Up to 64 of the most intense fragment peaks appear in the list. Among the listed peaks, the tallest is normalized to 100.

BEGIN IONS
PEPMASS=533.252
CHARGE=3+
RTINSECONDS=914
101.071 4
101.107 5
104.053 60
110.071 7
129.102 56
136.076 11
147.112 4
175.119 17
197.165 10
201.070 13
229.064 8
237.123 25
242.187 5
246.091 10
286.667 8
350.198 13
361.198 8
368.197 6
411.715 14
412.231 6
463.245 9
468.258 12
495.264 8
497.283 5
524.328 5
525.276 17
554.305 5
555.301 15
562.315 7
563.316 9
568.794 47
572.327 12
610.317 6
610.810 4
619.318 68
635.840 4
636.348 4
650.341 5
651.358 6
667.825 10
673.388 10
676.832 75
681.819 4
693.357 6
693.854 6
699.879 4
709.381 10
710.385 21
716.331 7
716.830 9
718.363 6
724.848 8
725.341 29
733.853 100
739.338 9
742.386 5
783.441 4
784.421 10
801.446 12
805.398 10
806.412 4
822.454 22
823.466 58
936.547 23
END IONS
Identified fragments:
imm M 104.053
imm Y 136.076
y1 175.119
b2-NH3 229.064
b2 246.091
y5^2 286.667
y6^2 368.197
y7^2 411.715
y8^2 468.258
y9^2 525.276
y5-NH3 555.301
y10^2 568.794
y5 572.327
y11-H2O^2 610.317
y11-NH3^2 610.810
y11^2 619.318
y12-H2O^2 667.825
y12^2 676.832
y6-NH3 718.363
y13-H2O^2 724.848
y13-NH3^2 725.341
y13^2 733.853
y7-NH3 805.398
Sequences that fit: {"MNDTSNLSYPGSRR": "99%"}
PTMs: none; Monoisotopic mass: 1596.7315 Da; Bonds covered: 10 of 13; Protein match: Phosphomethylpyrimidine synthase (thiC, B2UN46); Measured neutral mass: 1596.734 Da; Order taken from the database: P10-R13

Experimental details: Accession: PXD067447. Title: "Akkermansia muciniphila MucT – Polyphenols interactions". Sample organism: Akkermansia muciniphila ATCC BAA-835. The sample: strain: MucT (ATCC BAA-835); material: cells; medium: basal medium; treatment: vehicle control; time: 12 h. Enzyme: trypsin. Spectra were acquired by HCD fragmentation; the instrument was Orbitrap Exploris 480.